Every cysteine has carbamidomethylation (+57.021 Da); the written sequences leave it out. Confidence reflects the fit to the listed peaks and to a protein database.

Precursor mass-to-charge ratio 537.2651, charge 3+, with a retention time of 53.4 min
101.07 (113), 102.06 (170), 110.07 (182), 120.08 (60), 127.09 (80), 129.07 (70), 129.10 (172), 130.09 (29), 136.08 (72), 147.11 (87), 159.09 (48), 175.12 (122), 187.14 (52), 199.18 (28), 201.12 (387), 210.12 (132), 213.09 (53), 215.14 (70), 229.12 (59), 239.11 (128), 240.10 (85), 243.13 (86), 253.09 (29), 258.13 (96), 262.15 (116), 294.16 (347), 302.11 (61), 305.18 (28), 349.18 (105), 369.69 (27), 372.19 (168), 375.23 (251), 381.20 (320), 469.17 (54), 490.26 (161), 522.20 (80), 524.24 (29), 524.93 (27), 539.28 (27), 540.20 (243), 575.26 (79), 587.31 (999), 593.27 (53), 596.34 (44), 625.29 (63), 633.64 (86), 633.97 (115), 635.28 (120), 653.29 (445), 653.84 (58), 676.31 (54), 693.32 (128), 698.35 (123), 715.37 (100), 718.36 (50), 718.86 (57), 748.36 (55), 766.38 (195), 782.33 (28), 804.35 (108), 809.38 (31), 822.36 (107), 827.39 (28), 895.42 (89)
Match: ESHDAILEQPDISR (confidence 0.99)
Modifications: none | Chemical formula: C67H108N20O26 | Calculated mass: 1608.7744 Da | Mass error: -0.6 ppm | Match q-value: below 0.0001 | Neutral mass: 1608.773 Da
Annotated peaks: {"y5": 587.31, "b6": 653.29, "int. IS": 201.12, "y5^2": 294.16, "y3": 375.23, "b5": 540.20, "b7": 766.38, "H immonium": 110.07, "a1": 102.06, "y4": 490.26, "y6-17": 698.35, "y1": 175.12, "b6-18": 635.28, "y2": 262.15, "Q immonium": 101.07, "y6-18^2": 349.18, "y6": 715.37, "b8": 895.42, "int. LE": 243.13, "b5-18": 522.20, "int. LE-28": 215.14, "a6": 625.29, "int. DI": 229.12, "b7-18": 748.36, "b4": 469.17, "int. PD": 213.09, "int. HD": 253.09, "y7-17": 827.39}

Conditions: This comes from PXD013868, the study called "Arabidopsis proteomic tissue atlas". Sample source (organism): Arabidopsis thaliana. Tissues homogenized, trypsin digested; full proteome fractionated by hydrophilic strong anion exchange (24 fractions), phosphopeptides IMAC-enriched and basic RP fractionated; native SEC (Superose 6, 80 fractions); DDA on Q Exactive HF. Experimental condition: strain: Columbia-0; genotype: wild type. Proteolysis was carried out with trypsin. Acquisition: HCD on Q Exactive HF.